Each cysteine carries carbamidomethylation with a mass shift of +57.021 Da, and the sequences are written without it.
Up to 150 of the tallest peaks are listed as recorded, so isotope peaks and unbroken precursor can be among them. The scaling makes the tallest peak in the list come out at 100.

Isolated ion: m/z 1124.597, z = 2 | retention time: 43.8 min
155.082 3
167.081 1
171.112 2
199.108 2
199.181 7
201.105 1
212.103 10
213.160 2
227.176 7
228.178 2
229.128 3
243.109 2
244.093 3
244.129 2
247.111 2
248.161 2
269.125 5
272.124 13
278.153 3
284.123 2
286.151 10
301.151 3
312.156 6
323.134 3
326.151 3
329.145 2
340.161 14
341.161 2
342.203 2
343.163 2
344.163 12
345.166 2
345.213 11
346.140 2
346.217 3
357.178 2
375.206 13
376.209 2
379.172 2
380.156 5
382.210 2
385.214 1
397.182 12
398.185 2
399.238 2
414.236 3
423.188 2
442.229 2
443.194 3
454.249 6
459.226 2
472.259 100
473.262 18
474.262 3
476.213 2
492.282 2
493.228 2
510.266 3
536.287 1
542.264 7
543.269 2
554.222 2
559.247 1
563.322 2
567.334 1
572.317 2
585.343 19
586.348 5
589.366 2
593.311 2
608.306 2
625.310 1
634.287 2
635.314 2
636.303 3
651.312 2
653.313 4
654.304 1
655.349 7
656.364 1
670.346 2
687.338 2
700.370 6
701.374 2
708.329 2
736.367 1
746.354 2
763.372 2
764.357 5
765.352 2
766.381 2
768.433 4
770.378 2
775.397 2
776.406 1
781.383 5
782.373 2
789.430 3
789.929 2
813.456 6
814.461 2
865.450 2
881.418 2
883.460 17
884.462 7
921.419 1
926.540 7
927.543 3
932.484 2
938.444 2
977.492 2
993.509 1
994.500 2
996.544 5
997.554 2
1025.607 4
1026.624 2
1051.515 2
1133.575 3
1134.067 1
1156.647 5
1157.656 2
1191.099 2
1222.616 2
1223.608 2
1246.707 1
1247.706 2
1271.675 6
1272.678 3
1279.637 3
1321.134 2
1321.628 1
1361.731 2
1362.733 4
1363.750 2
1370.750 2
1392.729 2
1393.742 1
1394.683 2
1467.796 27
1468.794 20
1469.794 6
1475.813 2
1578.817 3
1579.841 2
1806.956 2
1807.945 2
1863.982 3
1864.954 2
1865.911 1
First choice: GDVLGPNQPVDMVLLDIPPMK - 90%
Formula: C100H166N24O30S2; Monoisotopic mass: 2247.1643 Da; Share of listed intensity explained: 66%; Bond coverage: 15 of 20; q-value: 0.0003; Protein match: Malate dehydrogenase (M513_08209, A0A085N797); Residues: 27-47; Protein's organism: Trichuris suis; Residues the ladder does not order: G1-V3, P6-Q8, M20-K21
Peak annotations:
  472.259 y4
  1467.796 y13
  1468.794 y13 isotope
  585.343 y5
  473.262 y4 isotope
  340.161 int. PNQ
  375.206 y3
  272.124 b3
  397.182 int. GPNQ
  212.103 int. PN
  926.540 y8
  227.176 int. LL
  199.181 int. LL-CO
  542.264 int. PVDMV
  655.349 int. PVDMVL
  1469.794 y13 2nd isotope
  454.249 y4-H2O
  700.370 y6
  312.156 int. PVD
  1271.675 y11
  813.456 y7
  764.357 b8-NH3
  1156.647 y10
  586.348 y5 isotope
  781.383 b8
  269.125 int. GPN
  1025.607 y9
  443.194 int. PVDM
  1272.678 y11 isotope
  636.303 b7-NH3
  155.082 int. GP
  474.262 y4 2nd isotope
  1578.817 y14-NH3
  789.430 y14-H2O++
  927.543 y8 isotope
  414.236 a5
  278.153 y2
  1863.982 y17
  326.151 int. PPM
  1157.656 y10 isotope
  459.226 int. DMVL
  651.312 int. PNQPVD
  635.314 b7-H2O
  244.129 a3
  442.229 b5
  763.372 b8-H2O
  1806.956 y16
  243.109 int. NQ
  1370.750 y12
  342.203 int. LLD
  789.929 y14-H2O++ isotope
  398.185 int. GPNQ isotope
  376.209 y3 isotope
  382.210 int. LGPN
  701.374 y6 isotope
  543.269 int. PVDMV isotope
  814.461 y7 isotope
  213.160 int. VL
  341.161 int. PNQ isotope
  171.112 int. LG
  228.178 int. LL isotope
  932.484 y17++
  1807.945 y16 isotope
  536.287 int. PNQPV

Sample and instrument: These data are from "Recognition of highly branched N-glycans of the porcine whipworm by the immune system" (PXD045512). The origin of the sample is Trichuris suis. Proteins were proteolysed with trypsin. Instrument for these spectra: Q Exactive.